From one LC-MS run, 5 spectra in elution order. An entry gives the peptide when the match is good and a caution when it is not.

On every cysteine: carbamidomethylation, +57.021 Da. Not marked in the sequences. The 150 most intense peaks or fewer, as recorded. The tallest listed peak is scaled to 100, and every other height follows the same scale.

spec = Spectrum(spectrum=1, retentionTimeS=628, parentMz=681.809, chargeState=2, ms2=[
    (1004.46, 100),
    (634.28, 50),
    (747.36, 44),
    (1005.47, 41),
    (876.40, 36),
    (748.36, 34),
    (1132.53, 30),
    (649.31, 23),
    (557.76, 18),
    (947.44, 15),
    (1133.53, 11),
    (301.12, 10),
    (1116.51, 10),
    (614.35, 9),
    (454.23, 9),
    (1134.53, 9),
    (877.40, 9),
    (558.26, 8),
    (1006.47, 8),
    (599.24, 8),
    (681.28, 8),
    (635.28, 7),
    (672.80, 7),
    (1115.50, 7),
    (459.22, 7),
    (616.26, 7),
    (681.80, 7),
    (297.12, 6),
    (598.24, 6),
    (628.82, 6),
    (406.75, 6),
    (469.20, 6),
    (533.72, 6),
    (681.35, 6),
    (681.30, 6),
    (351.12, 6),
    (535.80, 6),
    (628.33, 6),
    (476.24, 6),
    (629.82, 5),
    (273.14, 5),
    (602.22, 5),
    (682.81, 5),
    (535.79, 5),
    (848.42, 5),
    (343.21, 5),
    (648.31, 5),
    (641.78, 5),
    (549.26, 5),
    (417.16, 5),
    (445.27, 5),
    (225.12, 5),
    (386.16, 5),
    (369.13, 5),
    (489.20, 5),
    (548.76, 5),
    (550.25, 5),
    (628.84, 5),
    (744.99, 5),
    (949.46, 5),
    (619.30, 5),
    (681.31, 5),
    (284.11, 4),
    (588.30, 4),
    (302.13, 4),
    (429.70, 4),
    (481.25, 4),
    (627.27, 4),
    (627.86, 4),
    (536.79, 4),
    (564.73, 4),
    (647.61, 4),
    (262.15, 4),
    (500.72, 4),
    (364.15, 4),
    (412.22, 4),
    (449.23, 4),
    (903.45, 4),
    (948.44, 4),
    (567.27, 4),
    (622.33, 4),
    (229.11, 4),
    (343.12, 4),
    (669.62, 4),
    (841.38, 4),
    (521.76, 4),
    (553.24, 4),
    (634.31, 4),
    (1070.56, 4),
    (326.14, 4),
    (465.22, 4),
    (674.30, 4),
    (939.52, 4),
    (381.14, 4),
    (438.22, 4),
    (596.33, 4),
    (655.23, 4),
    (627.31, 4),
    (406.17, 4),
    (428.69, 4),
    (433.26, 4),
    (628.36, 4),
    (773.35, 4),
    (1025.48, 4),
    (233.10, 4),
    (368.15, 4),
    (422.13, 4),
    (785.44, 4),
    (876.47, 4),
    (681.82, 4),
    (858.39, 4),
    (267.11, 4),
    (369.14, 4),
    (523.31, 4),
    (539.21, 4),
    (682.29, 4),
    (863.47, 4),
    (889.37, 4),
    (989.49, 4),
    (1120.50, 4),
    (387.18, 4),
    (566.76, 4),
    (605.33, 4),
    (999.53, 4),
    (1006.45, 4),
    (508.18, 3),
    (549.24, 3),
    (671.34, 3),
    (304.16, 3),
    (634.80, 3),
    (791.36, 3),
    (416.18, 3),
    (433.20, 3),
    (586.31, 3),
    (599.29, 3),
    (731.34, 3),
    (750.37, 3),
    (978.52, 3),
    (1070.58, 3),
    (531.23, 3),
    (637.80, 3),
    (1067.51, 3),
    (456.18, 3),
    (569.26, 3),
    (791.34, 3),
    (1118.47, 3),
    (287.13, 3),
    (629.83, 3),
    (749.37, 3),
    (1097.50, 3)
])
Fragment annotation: none
Suggested sequence: unassigned

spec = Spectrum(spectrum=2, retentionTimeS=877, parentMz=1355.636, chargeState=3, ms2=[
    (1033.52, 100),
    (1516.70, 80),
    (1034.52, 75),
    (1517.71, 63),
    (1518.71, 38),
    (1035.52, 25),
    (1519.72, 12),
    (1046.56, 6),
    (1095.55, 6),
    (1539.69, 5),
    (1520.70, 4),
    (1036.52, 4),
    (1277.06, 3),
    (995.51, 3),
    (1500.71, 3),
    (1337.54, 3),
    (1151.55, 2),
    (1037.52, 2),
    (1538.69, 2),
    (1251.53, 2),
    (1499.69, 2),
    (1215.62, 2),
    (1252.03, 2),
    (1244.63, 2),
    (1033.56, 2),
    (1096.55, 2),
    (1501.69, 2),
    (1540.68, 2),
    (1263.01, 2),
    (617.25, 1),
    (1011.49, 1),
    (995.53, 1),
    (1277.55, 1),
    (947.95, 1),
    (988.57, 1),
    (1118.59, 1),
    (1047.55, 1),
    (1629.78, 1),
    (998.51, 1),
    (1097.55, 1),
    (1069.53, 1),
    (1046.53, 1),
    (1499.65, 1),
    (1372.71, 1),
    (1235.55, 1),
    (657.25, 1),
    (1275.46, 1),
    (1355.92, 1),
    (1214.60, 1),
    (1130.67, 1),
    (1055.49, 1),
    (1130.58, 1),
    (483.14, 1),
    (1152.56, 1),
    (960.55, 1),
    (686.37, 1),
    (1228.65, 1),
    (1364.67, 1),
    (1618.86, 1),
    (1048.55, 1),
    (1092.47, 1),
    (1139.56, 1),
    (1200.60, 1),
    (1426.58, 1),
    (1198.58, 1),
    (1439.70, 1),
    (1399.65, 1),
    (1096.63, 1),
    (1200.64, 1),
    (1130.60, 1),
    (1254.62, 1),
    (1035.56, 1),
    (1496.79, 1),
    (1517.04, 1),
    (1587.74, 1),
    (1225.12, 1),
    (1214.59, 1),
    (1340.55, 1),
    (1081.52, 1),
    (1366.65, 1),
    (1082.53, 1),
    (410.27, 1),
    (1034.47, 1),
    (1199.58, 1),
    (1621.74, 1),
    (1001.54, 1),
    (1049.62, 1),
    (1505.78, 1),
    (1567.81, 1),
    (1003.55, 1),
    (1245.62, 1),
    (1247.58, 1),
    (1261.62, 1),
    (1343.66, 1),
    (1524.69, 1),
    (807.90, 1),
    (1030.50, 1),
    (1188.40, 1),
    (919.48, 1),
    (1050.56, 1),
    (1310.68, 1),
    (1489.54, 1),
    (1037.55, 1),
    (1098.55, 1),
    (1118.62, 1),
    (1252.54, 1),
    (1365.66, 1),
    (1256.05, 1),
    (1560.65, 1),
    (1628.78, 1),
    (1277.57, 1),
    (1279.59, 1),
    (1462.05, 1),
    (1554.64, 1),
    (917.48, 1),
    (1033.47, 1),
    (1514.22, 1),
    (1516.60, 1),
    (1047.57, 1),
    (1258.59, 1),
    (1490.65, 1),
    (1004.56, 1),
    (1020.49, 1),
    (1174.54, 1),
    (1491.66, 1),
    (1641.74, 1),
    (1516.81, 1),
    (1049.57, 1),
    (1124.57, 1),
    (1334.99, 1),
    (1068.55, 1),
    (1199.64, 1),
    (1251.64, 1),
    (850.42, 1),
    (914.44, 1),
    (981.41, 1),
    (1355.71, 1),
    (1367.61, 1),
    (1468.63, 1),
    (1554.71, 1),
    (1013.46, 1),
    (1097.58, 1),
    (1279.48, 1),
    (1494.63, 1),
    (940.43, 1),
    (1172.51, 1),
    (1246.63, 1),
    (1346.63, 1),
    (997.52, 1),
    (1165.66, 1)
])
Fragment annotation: none
Suggested sequence: no confident match

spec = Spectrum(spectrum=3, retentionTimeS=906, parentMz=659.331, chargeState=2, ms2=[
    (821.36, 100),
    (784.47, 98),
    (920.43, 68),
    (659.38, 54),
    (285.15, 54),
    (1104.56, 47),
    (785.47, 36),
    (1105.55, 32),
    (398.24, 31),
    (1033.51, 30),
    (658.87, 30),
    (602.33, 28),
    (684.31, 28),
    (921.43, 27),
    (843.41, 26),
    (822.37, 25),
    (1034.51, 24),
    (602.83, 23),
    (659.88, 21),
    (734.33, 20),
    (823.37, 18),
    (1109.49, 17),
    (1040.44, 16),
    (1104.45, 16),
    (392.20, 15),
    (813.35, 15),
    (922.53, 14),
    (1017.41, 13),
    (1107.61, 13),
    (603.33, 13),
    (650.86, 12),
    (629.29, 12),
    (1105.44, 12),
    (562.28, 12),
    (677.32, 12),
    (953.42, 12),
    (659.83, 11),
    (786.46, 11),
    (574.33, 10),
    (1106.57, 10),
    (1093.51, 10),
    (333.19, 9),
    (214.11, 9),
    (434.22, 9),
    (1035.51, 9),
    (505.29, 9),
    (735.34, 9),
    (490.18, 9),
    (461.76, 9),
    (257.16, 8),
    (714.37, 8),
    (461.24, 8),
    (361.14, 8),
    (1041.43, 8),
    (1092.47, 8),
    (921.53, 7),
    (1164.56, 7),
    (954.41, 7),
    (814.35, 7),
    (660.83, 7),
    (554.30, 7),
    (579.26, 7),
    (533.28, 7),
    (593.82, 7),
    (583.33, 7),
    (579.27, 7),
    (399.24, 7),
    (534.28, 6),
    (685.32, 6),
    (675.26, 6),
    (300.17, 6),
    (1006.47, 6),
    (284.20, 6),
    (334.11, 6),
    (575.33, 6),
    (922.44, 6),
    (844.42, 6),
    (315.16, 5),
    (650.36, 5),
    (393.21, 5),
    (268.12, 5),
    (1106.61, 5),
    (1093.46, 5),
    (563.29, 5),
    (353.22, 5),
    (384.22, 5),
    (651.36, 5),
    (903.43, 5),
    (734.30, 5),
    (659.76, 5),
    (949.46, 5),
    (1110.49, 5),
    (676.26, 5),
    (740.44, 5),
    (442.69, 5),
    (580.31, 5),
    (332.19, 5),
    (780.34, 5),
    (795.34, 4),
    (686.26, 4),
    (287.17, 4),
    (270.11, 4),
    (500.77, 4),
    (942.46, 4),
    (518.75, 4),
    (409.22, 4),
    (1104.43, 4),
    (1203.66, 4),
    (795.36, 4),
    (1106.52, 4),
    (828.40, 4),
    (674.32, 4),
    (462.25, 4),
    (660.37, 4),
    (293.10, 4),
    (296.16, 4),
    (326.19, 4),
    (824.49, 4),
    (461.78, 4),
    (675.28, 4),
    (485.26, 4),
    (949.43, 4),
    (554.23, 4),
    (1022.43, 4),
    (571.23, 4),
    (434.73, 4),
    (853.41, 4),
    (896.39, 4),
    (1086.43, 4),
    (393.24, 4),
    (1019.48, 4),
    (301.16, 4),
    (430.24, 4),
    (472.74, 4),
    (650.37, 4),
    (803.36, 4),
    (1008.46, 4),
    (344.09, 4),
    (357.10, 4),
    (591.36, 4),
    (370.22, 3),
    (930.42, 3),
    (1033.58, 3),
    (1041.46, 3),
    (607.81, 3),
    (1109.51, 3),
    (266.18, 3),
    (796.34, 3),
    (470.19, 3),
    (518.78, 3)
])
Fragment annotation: none
Suggested sequence: no reliable match
Seems to contain ions of: LPANHPLLTGQR/2 at m/z 658.87, with b5 533.28, y5 574.33, y7 784.47, y8 921.53, y10 1106.61, y11 1203.66

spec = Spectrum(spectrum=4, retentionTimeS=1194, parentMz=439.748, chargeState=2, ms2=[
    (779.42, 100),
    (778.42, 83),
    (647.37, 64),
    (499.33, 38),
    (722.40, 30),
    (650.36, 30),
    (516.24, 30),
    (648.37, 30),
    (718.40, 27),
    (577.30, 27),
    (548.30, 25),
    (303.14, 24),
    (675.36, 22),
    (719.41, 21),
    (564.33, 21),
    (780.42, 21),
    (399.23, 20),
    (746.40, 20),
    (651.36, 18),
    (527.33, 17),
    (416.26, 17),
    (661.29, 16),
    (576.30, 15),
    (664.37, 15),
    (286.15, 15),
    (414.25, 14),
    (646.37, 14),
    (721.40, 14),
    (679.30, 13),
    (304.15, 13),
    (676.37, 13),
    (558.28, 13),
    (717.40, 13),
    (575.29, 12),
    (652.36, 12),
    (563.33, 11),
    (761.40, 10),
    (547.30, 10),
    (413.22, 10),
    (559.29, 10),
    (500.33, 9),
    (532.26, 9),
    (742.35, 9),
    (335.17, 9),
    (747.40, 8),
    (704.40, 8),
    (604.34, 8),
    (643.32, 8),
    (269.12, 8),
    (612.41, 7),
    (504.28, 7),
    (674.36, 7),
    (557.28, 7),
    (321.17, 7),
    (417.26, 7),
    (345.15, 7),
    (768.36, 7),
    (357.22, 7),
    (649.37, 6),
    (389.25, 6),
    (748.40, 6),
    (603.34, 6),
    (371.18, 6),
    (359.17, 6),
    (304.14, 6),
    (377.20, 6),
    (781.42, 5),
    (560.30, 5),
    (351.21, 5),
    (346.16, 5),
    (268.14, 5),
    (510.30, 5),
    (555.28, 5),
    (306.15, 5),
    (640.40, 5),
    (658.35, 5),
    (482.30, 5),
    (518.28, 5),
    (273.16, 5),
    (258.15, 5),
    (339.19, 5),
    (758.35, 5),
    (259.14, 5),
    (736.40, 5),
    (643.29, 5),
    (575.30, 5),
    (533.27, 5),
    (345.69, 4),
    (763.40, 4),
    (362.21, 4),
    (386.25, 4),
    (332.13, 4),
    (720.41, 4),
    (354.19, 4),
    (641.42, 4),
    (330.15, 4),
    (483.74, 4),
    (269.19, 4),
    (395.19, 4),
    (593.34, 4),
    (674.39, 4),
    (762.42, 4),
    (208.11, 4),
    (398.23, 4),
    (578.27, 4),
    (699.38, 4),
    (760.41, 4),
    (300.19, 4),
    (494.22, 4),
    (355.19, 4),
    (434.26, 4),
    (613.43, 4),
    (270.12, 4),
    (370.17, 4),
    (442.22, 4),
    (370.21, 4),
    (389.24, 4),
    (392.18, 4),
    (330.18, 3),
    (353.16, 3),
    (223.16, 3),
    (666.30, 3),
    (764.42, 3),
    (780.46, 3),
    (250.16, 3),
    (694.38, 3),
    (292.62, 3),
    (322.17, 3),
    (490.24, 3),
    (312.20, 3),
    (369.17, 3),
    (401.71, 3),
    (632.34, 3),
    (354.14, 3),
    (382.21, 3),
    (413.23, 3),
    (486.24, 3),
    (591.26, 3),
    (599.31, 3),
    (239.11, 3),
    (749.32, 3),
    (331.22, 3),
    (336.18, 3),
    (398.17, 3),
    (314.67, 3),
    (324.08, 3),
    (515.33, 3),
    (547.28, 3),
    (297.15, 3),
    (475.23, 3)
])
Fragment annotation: none
Suggested sequence: unassigned

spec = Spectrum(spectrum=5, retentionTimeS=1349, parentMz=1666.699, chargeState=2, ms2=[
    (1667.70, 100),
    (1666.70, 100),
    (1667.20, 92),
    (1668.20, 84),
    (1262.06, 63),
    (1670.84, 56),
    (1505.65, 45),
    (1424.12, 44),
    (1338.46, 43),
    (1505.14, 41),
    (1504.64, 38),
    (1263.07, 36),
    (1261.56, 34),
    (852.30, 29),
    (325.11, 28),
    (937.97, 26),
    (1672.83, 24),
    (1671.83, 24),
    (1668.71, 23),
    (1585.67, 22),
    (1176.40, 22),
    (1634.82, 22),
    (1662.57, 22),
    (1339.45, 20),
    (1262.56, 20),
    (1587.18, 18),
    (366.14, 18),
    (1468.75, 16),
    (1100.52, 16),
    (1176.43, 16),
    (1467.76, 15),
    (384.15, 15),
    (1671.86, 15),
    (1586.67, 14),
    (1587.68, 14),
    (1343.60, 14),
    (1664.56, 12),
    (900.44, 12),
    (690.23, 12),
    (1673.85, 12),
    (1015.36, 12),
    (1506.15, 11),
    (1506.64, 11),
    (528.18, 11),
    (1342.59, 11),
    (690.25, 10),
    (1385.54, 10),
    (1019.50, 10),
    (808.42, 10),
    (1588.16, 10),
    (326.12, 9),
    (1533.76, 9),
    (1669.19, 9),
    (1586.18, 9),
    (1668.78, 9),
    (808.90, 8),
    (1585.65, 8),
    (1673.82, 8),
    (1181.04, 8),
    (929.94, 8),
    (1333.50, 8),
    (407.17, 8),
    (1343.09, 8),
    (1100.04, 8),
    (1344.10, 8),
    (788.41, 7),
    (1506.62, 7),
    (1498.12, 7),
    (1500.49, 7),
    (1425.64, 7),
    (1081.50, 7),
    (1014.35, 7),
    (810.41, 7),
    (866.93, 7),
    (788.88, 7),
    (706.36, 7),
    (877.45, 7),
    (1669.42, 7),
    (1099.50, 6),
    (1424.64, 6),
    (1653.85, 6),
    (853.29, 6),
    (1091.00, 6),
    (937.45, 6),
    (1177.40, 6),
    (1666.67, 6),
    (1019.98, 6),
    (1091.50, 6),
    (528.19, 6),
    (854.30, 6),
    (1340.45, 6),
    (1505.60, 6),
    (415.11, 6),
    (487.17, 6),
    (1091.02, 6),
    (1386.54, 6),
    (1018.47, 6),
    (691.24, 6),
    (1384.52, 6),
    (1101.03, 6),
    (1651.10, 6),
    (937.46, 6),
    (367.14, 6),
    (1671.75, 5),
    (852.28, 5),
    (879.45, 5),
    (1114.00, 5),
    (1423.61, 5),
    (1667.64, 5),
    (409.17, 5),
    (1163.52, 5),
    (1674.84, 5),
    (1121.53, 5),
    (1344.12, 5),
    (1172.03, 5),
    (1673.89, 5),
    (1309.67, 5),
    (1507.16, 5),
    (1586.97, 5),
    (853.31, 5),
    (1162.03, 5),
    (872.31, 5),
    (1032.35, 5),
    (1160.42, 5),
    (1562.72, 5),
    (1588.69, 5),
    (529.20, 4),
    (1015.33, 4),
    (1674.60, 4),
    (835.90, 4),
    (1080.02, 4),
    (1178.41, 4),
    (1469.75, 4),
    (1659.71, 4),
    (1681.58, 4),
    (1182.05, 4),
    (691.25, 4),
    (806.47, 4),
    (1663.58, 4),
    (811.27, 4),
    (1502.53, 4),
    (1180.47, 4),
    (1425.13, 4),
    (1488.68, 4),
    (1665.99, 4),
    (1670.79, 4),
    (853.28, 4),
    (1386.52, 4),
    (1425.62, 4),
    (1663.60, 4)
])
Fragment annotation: none
Suggested sequence: no reliable match

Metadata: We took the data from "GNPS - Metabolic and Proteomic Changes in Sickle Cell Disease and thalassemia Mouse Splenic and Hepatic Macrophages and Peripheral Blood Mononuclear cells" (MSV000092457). Organism of origin: Mus musculus. Proteolytic enzyme: trypsin. Spectra from timsTOF Pro 2.